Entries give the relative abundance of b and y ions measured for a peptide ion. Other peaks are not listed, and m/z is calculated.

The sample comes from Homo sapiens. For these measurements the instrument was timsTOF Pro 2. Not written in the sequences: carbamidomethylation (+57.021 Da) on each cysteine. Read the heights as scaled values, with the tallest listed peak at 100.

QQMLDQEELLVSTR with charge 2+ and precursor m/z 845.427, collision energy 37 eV
257.124	100 b2
276.167	36 y2
363.199	80 y3
388.165	71 b3
462.267	60 y4
501.249	39 b4
575.351	69 y5
616.276	24 b5
688.435	88 y6
744.334	34 b6
817.478	49 y7
946.520	70 y8
1002.420	42 b8
1074.579	48 y9
1115.504	8 b9
1189.606	37 y10
1228.588	26 b10
1302.690	27 y11
1327.656	55 b11
1433.730	8 y12

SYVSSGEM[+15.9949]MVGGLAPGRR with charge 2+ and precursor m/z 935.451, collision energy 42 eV
251.103	79 b2
350.171	100 b3
437.203	38 b4
485.294	49 y4
556.331	25 y5
581.257	67 b6
669.415	45 y6
710.299	31 b7
726.437	48 y7
783.458	25 y8
857.335	13 b8
988.375	49 b9
1013.567	70 y10
1314.570	37 b13
1346.667	11 y13
1385.608	60 b14

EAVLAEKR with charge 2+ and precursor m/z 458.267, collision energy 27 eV
303.214	44 y2
432.257	51 y3
503.294	59 y4
613.319	52 b6
616.378	100 y5
715.446	48 y6
741.414	42 b7
786.483	20 y7

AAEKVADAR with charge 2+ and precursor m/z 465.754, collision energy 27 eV
246.156	97 y2
361.183	21 y3
400.219	53 b4
432.220	51 y4
499.287	31 b5
531.289	79 y5
570.325	49 b6
659.383	36 y6
685.352	47 b7
788.426	100 y7
859.463	62 y8

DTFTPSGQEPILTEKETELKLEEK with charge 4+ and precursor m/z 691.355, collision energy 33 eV
217.082	25 b2
276.155	14 y2
364.150	34 b3
405.198	17 y3
465.198	46 b4
518.282	31 y4
559.801	14 y9++
562.251	7 b5
623.848	22 y10++
646.377	23 y5
649.283	18 b6
688.369	22 y11++
738.893	25 y12++
759.461	22 y6
795.435	28 y13++
834.363	18 b8
851.977	19 y14++
888.504	4 y7
900.504	100 y15++
937.955	16 b17++
963.405	9 b9
965.025	21 y16++
989.551	9 y8
1029.054	26 y17++
1057.565	41 y18++
1059.018	14 b19++
1101.081	38 y19++
1118.594	17 y9
1149.607	47 y20++
1173.542	4 b11
1246.689	16 y10

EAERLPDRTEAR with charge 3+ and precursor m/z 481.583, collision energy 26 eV
246.156	41 y2
422.717	100 y7++
476.246	46 y4
479.259	87 y8++
486.231	54 b4
599.297	34 b10++
632.347	35 y5
634.815	43 b11++
657.350	63 y11++
747.374	29 y6
811.394	29 b7

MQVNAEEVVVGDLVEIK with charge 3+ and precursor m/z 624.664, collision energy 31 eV
260.106	31 b2
260.197	67 y2
359.175	48 b3
389.239	17 y3
436.758	35 y8++
473.218	14 b4
486.292	24 y9++
488.308	22 y4
544.255	25 b5
601.392	24 y5
673.297	37 b6
716.419	31 y6
773.440	100 y7
802.340	47 b7
872.509	65 y8
901.408	35 b8
971.577	30 y9
1000.477	24 b9
1070.646	19 y10

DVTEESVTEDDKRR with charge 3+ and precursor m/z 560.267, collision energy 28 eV
509.767	21 y8++
553.283	25 y9++
574.342	24 y4
617.805	100 y10++
682.326	17 y11++
689.369	20 y5
732.850	84 y12++
782.384	26 y13++

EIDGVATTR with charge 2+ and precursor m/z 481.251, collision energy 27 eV
358.161	16 b3
377.214	22 y3
415.182	15 b4
448.251	50 y4
514.251	15 b5
547.320	22 y5
604.341	44 y6
719.368	100 y7

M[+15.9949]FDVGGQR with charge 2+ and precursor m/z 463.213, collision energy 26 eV
295.111	11 b2
360.199	11 y3
410.138	10 b3
417.220	96 y4
509.206	26 b4
516.289	81 y5
623.249	4 b6
631.316	100 y6
751.308	14 b7
778.384	25 y7

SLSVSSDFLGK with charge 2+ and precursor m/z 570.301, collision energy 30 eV
204.134	8 y2
288.155	11 b3
317.218	8 y3
387.224	13 b4
464.287	15 y4
561.288	19 b6
579.314	15 y5
666.346	11 y6
753.378	48 y7
852.446	33 y8
939.478	100 y9
993.489	10 b10
1052.562	10 y10

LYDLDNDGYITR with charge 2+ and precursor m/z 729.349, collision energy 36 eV
276.167	24 y2
277.155	36 b2
389.251	31 y3
392.182	96 b3
505.266	17 b4
552.314	17 y4
609.336	64 y5
620.293	24 b5
724.362	45 y6
734.336	11 b6
838.405	70 y7
849.362	10 b7
906.384	17 b8
953.432	100 y8
1066.516	59 y9
1069.447	27 b9
1181.543	63 y10
1182.531	19 b10
1344.607	10 y11